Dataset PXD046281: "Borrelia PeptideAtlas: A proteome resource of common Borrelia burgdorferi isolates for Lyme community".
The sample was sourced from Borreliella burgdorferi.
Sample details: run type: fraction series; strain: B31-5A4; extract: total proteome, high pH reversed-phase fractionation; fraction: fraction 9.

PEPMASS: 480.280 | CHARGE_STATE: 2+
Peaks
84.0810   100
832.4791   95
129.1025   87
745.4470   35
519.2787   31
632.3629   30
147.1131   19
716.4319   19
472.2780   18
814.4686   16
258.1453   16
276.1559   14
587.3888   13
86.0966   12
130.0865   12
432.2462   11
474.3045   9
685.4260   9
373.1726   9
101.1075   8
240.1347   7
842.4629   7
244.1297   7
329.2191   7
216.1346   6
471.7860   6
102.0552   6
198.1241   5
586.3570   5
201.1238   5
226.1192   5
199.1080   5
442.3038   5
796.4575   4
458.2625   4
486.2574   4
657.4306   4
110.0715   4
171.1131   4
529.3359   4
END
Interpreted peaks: none made
Likeliest peptide: unknown